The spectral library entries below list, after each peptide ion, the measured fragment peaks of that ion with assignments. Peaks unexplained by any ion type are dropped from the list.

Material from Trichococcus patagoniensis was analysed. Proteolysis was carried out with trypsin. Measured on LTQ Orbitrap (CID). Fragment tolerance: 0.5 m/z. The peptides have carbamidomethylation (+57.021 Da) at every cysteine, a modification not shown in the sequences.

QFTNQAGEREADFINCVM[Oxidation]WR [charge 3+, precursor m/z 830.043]
508.3 [27] (y3)
572.3 [20] (b10-H2O(2+))
665.5 [73] (b12-H2O(2+))
747.7 [30] (b13(2+))
750.3 [9] (y5-NH3)
767.1 [36] (y5)
795.7 [40] (b14-NH3(2+) or b14-H2O(2+))
804.5 [29] (b14(2+))
807.2 [20] (y12(2+))
861.2 [9] (b15(2+))
881.2 [100] (y6)
882.3 [28] (y6 M+1)
899.9 [58] (y14(2+))
932.5 [30] (b16-H2O(2+))
935.4 [23] (y15(2+))
981.9 [13] (b17-H2O(2+))
994.3 [36] (y7)
999.5 [26] (y16(2+))
1055.4 [16] (b18-H2O(2+))
1056.4 [20] (y17(2+))
1064.5 [18] (b18(2+))
1107.2 [73] (y18(2+))
1141.2 [61] (y8)
1157.5 [36] (b19(2+))
1256.5 [21] (y9)
1330.5 [26] (b12-NH3)
1331.7 [9] (b12-NH3 M+1)
Match probability: 99%

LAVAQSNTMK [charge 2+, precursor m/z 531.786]
284.1 [7] (b3)
290.5 [5] (y5(2+))
354.7 [7] (y6(2+))
439.6 [25] (y8(2+))
465.0 [16] (b5-H2O)
483.0 [13] (b5)
493.1 [11] (y4)
522.3 [100] (parent-H2O(2+))
552.3 [6] (b6-H2O)
562.1 [6] (y5-H2O)
563.1 [14] (y5-NH3)
564.2 [5] (y5-NH3 M+1)
580.1 [18] (y5)
708.2 [33] (y6)
779.1 [67] (y7)
861.2 [5] (y8-NH3)
878.3 [44] (y8)
949.3 [8] (y9)
Match probability: 99%

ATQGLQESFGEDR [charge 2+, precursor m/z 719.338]
476.1 [22] (y4)
623.2 [12] (y5)
633.3 [100] (y11(2+))
815.4 [10] (b8)
839.3 [27] (y7)
967.4 [73] (y8)
1001.5 [9] (b10-H2O)
1080.3 [19] (y9)
1137.6 [47] (y10)
1265.4 [9] (y11)
Match probability: 99%

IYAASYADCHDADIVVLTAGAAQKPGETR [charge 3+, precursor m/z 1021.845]
559.2 [31] (y5)
687.1 [16] (y6)
727.4 [25] (b13(2+))
737.2 [15] (y21(3+))
805.9 [12] (y16(2+))
815.3 [10] (y7)
853.5 [16] (y24(3+))
883.0 [24] (b16(2+))
899.1 [9] (y18(2+))
906.2 [39] (y26(3+))
929.8 [79] (y27(3+))
956.8 [44] (y19(2+))
997.4 [11] (b9-H2O or y10-NH3)
1014.5 [11] (y10)
1085.6 [9] (y11)
1089.7 [8] (b21(2+))
1105.0 [48] (y21(2+))
1162.8 [100] (y22(2+))
1186.5 [24] (y12)
1189.1 [10] (b23(2+) or y23-H2O(2+))
1198.2 [99] (y23(2+))
1280.1 [52] (y24(2+))
1323.2 [94] (y25(2+))
1330.5 [11] (b26(2+))
1358.8 [20] (y26(2+))
1394.3 [24] (y27(2+))
1453.5 [25] (b13)
1454.4 [11] (b13 M+1)
1566.4 [15] (b14)
1567.5 [10] (b14 M+1)
1764.8 [15] (b16)
Match probability: 99%